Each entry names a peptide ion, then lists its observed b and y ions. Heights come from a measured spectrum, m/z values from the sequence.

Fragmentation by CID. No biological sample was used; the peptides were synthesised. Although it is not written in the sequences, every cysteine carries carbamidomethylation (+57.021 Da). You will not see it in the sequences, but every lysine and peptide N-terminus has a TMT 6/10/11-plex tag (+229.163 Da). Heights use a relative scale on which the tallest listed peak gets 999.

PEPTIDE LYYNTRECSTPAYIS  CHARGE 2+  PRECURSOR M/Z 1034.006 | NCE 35
343.254 53 b1
506.318 27 b2
550.287 53 y5
642.798 27 y11(2+)
651.335 40 y6
665.327 27 b8(2+)
669.381 27 b3
699.820 27 y12(2+)
708.843 13 b9(2+)
738.367 27 y7
759.366 93 b10(2+)
781.351 27 y13(2+)
783.424 27 b4
807.893 40 b11(2+)
843.411 333 b12(2+)
862.883 27 y14(2+)
884.472 13 b5
898.398 27 y8
924.943 999 b13(2+)
981.485 932 b14(2+)
1040.573 13 b6
1169.615 40 b7
1183.541 13 y10
1284.589 27 y11
1329.646 13 b8
1398.632 53 y12
1416.678 27 b9
1517.726 146 b10
1561.695 67 y13
1685.815 27 b12
1724.758 67 y14

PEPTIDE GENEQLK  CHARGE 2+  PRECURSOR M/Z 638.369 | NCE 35
287.192 134 b1
376.276 844 y1
416.234 505 b2
430.756 31 y5(2+)
489.360 453 y2
495.277 10 y6(2+)
530.277 360 b3
617.418 999 y3
659.320 639 b4
746.461 268 y4
787.378 669 b5
860.504 587 y5
900.462 556 b6
989.547 103 y6

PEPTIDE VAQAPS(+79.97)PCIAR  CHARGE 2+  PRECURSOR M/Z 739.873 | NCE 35
246.156 40 y2
329.239 70 b1
359.240 60 y3
400.276 50 b2
440.691 10 y7(2+)
519.271 20 y4
528.334 180 b3
575.757 70 y10(2+)
599.371 390 b4
616.324 999 y5
696.424 90 b5
783.322 70 y6
863.423 40 b6
880.375 140 y7
951.412 50 y8
1079.470 10 y9
1120.506 50 b8
1150.507 70 y10
1233.590 30 b9
1304.627 40 b10

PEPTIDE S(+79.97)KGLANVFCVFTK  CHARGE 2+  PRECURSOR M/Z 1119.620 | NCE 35
376.276 130 y1
397.169 50 b1
477.323 140 y2
565.318 20 y7(2+)
604.844 10 b7(2+)
622.339 10 y8(2+)
624.392 270 y3
657.858 50 y9(2+)
678.378 30 b8(2+)
714.400 20 y10(2+)
723.460 150 y4
742.910 50 y11(2+)
758.393 40 b9(2+)
807.928 70 b10(2+)
811.448 20 b3
881.462 10 b11(2+)
883.491 240 y5
921.539 999 y12(2+)
924.532 90 b4
931.986 470 b12(2+)
995.569 150 b5
1030.559 400 y6
1129.628 120 y7
1208.680 100 b7
1243.671 240 y8
1314.708 260 y9
1355.749 70 b8
1427.792 60 y10
1484.813 190 y11
1515.780 40 b9
1614.848 60 b10
1761.916 40 b11
1842.071 80 y12

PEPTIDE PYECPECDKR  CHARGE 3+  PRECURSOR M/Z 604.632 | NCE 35
175.119 40 y1
266.692 999 y2(2+)
324.206 20 y3(2+)
404.221 250 y4(2+)
468.742 20 y5(2+)
490.286 140 b2
517.269 90 y6(2+)
532.377 200 y2
597.284 200 y7(2+)
619.329 240 b3
647.404 40 y3
661.805 80 y8(2+)
743.337 60 y9(2+)
779.360 210 b4
807.434 20 y4
819.389 390 b9(2+)
876.412 20 b5
1005.455 160 b6
1033.530 80 y6
1193.560 10 y7
1280.512 280 b8